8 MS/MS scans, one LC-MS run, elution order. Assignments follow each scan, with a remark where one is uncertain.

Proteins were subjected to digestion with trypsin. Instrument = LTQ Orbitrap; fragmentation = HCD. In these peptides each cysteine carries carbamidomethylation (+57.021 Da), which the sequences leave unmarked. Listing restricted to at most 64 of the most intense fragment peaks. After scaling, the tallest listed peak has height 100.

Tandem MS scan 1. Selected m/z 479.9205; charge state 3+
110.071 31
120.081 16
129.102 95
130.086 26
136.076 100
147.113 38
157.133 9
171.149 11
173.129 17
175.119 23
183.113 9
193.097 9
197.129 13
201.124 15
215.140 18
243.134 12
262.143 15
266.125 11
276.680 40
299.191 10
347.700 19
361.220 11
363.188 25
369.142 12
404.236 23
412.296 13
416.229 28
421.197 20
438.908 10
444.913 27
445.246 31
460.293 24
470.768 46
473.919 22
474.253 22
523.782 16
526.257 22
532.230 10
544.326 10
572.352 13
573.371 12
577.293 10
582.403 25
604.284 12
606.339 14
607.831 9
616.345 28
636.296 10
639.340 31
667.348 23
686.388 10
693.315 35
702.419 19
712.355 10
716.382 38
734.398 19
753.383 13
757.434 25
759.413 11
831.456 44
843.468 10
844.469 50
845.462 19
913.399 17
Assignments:
- y4, 421.20
- y6, 636.30
- y7, 693.32
- y9, 913.40
- b4, 412.30
- b6, 582.40
- b12 2+, 606.34
- y5-NH3, 532.23
- prec-H2O 3+, 473.92
- prec-NH3 3+, 474.25
- int(GHA), 266.13
- immonium H, 110.07
- immonium Y, 136.08
Top candidate: KVAIIGYGSQGHAH
Probability: 80%
Neutral mass: 1436.740 Da

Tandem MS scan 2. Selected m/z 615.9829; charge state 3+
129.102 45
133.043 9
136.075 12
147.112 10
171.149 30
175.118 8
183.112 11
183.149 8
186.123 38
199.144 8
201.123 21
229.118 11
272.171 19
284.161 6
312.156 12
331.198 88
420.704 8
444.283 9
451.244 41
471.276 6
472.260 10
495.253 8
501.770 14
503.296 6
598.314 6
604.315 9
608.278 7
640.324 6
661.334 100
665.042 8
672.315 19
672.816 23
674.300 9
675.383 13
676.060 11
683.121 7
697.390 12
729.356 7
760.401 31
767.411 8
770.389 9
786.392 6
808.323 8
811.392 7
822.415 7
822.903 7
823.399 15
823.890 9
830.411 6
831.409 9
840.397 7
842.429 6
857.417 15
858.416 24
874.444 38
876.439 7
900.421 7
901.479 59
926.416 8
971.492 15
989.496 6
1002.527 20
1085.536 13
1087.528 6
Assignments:
- y1, 147.11
- y3, 331.20
- y4, 444.28
- y5, 604.32
- y6, 661.33
- y7, 760.40
- y8, 874.44
- y16 2+, 830.41
- b2, 186.12
- b9, 858.42
- b10, 971.49
- b11, 1085.54
- y1-H2O, 129.10
- y8-NH3, 857.42
- y13-H2O 2+, 672.82
- y14-H2O 2+, 729.36
- b9-H2O, 840.40
- b9-H2O 2+, 420.70
- int(SL-H2O), 183.11
- int(SL), 201.12
- immonium C(cam), 133.04
Top candidate: GKPSLGGTCLNVGCIPSK via the M+1 peak
Probability: 99%
PTMs: only the fixed ones; Theoretical neutral mass: 1843.9284 Da; Neutral mass: 1844.927 Da (M+1 peak); Order taken from the database: G1-K2, P3-C9, P16-S17

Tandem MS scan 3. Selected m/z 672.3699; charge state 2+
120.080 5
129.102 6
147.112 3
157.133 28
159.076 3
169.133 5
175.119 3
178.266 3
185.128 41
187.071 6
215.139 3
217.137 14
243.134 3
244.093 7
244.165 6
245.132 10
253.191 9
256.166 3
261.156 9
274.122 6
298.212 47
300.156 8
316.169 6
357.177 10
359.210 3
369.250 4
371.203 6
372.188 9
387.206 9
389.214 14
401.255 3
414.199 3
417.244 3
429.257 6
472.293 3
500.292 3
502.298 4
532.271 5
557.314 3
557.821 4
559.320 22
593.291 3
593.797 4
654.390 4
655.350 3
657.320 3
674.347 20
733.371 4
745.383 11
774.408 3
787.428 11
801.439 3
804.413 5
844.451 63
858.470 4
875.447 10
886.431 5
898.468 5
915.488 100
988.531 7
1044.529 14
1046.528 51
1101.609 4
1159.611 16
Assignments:
- y1, 147.11
- y2, 261.16
- y3, 389.21
- y4, 502.30
- y5, 559.32
- y6, 674.35
- y7, 787.43
- y8, 844.45
- y9, 915.49
- y10, 1046.53
- y11, 1159.61
- b2, 185.13
- b3, 298.21
- b4, 429.26
- b5, 500.29
- b6, 557.31
- y1-H2O, 129.10
- y3-H2O, 371.20
- y3-NH3, 372.19
- y6-NH3, 657.32
- y9-NH3, 898.47
- a2, 157.13
- a4, 401.26
- a5, 472.29
- int(LM-CO), 217.14
- int(LM), 245.13
- int(LMA), 316.17
- int(AGID), 357.18
- int(DGIQ), 414.20
Top candidate: ALLMAGIDGIQNK
Probability: 99%
PTMs: none; Theoretical neutral mass: 1342.7279 Da; Mass error: -2.0 ppm; Neutral mass: 1342.725 Da; Order taken from the database: A1-L2

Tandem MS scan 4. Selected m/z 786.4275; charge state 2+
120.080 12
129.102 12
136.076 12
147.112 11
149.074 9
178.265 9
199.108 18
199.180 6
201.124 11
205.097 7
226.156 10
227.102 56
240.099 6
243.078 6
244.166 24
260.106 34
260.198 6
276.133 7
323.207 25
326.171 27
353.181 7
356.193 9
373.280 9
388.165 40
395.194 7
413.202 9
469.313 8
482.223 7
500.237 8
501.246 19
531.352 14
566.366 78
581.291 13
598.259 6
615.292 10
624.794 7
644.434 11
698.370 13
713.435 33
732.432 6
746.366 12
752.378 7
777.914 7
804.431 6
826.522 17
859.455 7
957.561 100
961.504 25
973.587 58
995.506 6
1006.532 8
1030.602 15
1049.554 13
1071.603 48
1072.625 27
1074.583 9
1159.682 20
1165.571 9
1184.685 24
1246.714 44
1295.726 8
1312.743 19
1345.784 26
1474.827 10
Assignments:
- y1, 147.11
- y2, 260.20
- y3, 373.28
- y5, 531.35
- y6, 644.43
- y9, 957.56
- y10, 1071.60
- y11, 1184.69
- y12, 1312.74
- b2, 260.11
- b3, 388.17
- b4, 501.25
- b5, 615.29
- y1-H2O, 129.10
- y12-NH3, 1295.73
- b2-NH3, 243.08
- b5-NH3, 598.26
- prec-NH3 2+, 777.91
- int(QLN), 356.19
Top candidate: MQQLNPSEISALIK
Probability: 99%
PTMs: none; Theoretical neutral mass: 1570.8389 Da; Mass error: +1.0 ppm; Neutral mass: 1570.840 Da; Order taken from the database: M1-Q2, P6-E8, S10-A11

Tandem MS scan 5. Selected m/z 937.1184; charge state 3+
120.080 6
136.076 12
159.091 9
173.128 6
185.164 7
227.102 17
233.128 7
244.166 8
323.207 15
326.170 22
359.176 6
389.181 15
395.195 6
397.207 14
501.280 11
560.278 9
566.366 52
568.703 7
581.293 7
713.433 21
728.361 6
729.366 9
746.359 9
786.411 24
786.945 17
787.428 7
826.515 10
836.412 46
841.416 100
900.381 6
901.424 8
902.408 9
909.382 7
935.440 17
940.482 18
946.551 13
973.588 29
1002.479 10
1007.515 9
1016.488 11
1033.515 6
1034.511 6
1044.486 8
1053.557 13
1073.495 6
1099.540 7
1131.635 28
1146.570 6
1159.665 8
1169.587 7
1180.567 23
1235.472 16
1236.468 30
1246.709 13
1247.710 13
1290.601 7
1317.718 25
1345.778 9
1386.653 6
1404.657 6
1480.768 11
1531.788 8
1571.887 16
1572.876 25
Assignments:
- y4, 501.28
- y6, 729.37
- y8, 901.42
- y9, 1002.48
- y10, 1073.50
- b3, 359.18
- b13, 1290.60
- b14-NH3, 1386.65
Top candidate: NMITGAAQM(+15.99)DGAILVCAATDGPMPQTR via the M+3 peak
Probability: 65%
Neutral mass: 2808.333 Da (M+3 peak)

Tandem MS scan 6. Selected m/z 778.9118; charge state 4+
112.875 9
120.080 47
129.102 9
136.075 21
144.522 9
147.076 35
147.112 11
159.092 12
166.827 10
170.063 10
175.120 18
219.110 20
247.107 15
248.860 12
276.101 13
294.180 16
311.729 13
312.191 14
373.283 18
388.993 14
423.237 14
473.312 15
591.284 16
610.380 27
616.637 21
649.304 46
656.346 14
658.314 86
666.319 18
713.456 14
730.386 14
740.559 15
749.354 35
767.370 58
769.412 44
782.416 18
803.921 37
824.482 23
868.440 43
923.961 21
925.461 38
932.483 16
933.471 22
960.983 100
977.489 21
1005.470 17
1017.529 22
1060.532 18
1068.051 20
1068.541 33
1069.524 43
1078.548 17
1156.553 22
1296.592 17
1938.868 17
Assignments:
- y1, 175.12
- y5, 610.38
- y13 2+, 730.39
- y14 2+, 803.92
- y15 2+, 868.44
- y16 2+, 932.48
- y17 2+, 960.98
- y18 2+, 1017.53
- y19 2+, 1068.05
- y21 3+, 782.42
- b6, 666.32
- b7, 767.37
- b10, 1078.55
- y16-NH3 2+, 923.96
- b6-NH3, 649.30
- b7-H2O, 749.35
- b10-H2O, 1060.53
- int(TPL-H2O), 294.18
- int(TPL), 312.19
- immonium F, 120.08
- immonium Y, 136.08
Top candidate: THLQDATPLTLGQEFSGYVSQLDHGLKR via the M+1 peak
Probability: 90%
PTMs: none; Theoretical neutral mass: 3110.5785 Da; Neutral mass: 3111.618 Da (M+1 peak); Order taken from the database: T1-A6, P8-L9, S16-D23, H24-K27

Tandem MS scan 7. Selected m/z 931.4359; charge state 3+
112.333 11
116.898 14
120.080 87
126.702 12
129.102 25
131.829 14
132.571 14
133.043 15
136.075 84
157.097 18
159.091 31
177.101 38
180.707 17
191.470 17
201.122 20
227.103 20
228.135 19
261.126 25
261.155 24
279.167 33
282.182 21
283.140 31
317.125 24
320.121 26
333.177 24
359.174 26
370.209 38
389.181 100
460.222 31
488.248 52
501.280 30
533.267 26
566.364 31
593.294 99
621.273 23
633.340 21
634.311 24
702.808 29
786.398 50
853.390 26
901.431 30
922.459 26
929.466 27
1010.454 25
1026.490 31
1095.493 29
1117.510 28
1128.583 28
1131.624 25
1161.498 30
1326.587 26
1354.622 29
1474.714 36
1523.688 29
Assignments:
- y4, 501.28
- y7, 786.40
- y8, 901.43
- b3, 359.17
- b4, 460.22
- b12, 1161.50
- immonium C(cam), 133.04
Top candidate: NMITGAAQMDGAILVCAATDGPMPQTR via the M+2 peak
Probability: 50%
Competing matches: NMITGAAQ(+0.98)MDGAILVCAATDGPMPQTR via the M+1 peak, probability 10%
Neutral mass: 2791.286 Da (M+2 peak)

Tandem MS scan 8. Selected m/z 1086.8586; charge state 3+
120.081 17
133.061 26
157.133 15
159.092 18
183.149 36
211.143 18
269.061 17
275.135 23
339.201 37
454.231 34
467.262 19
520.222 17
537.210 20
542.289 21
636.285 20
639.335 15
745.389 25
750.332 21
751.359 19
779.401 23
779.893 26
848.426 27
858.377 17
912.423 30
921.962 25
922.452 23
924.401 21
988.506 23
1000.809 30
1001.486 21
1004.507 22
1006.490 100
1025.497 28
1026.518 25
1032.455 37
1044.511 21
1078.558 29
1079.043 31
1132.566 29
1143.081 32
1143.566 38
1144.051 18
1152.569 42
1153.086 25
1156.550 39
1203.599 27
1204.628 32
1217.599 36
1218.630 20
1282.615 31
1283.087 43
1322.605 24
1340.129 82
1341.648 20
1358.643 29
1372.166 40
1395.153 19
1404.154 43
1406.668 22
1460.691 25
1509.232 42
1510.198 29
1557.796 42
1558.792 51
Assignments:
- y7, 848.43
- y9, 1004.51
- y11, 1132.57
- y12, 1203.60
- y16, 1557.80
- y16 2+, 779.40
- y20 2+, 1079.04
- y21 2+, 1152.57
- y23 2+, 1282.62
- y24 2+, 1340.13
- y25 2+, 1404.15
- y26 2+, 1460.69
- y27 2+, 1509.23
- b4, 339.20
- b22 2+, 1156.55
- y21-H2O 2+, 1143.57
- y21-NH3 2+, 1144.05
- y25-H2O 2+, 1395.15
- int(PLQD), 454.23
- immonium F, 120.08
- immonium W, 159.09
- y16 13C, 1558.79
Top candidate: AGIPLQDMEFWQ(+0.98)FHPTGVAGAGVLLTEGCR
Probability: 35%
Neutral mass: 3257.554 Da